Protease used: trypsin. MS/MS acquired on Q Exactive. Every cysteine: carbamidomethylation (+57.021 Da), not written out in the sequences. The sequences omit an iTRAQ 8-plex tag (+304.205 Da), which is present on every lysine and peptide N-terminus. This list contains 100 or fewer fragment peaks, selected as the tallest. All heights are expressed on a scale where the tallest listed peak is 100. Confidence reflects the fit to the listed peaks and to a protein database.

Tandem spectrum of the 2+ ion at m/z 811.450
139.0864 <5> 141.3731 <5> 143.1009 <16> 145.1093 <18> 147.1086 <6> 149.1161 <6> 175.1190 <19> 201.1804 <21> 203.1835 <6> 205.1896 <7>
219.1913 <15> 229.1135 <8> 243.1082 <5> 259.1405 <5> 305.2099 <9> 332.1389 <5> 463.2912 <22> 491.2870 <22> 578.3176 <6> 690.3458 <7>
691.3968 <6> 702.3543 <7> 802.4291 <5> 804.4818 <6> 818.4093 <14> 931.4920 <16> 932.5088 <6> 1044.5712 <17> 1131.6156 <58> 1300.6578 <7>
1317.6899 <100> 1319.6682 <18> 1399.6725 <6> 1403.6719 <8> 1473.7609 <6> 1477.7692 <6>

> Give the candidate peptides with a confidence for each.
  WSLLQNQTATR [99%]

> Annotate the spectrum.
mz,ion
175.1190,y1
690.3458,y6
818.4093,y7
931.4920,y8
1044.5712,y9
1131.6156,y10
491.2870,b1
578.3176,b2
691.3968,b3
804.4818,b4
259.1405,y2-NH3
463.2912,a1
802.4291,precursor-H2O^2
305.2099,intact tag

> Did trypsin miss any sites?
Missed sites: 0.